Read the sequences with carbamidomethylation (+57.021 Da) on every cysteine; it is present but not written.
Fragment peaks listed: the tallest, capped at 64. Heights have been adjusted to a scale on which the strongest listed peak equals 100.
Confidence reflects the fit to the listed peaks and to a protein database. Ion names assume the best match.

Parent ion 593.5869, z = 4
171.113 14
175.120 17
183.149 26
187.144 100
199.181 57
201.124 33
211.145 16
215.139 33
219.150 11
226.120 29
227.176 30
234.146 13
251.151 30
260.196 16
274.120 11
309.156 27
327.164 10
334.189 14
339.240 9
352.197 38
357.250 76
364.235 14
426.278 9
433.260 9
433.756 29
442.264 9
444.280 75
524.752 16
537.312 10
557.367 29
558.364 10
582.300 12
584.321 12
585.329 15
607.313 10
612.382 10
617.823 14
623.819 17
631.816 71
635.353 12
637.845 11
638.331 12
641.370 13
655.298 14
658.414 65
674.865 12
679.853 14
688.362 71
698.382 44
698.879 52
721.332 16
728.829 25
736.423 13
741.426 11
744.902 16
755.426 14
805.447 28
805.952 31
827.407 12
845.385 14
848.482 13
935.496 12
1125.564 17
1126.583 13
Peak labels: 183.149 -> internal IP-CO, 187.144 -> a2, 199.181 -> internal LI-CO, 201.124 -> internal LS, 211.145 -> internal IP, 215.139 -> b2, 226.120 -> internal PQ, 227.176 -> internal LI, 251.151 -> internal LH, 260.196 -> y2, 309.156 -> internal PQT-H2O, 327.164 -> internal PQT, 334.189 -> b3-H2O, 339.240 -> y3-H2O, 352.197 -> b3, 357.250 -> y3, 364.235 -> internal LHL, 426.278 -> y4-H2O, 433.260 -> y8-H2O 2+, 433.756 -> y8-NH3 2+, 442.264 -> y8 2+, 444.280 -> y4, 557.367 -> y5, 607.313 -> b6-H2O, 631.816 -> b11 2+, 658.414 -> y6, 679.853 -> b12-NH3 2+, 688.362 -> b12 2+, 744.902 -> b13 2+, 1125.564 -> b10
Shortlist:
1. TLHTTASNWLHLIPQTLSPLK (99%)
Molecular formula: C109H175N29O30; Theoretical neutral mass: 2370.3060 Da; Precursor mass error: +5.3 ppm; Intensity explained: 64%; Backbone bonds with an ion: 11 of 20; Source protein: Cytoplasmic dynein 1 heavy chain 1 (Dync1h1, Q9JHU4); Location: 4377-4397; Species: Mus musculus; Residues the ladder does not order: T1-L2, T4-L10, P14-Q15, L20-K21

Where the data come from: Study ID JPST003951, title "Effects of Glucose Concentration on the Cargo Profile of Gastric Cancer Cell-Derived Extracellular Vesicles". Organism of origin: Mus musculus. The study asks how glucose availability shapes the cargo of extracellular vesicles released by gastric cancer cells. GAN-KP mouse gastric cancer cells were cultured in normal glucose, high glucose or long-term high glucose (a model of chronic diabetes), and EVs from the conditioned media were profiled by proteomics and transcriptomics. Conditions of this sample: strain: GAN-KP gastric cancer cells; material: extracellular vesicles from conditioned medium. Enzyme: trypsin. The spectra were recorded on Q Exactive.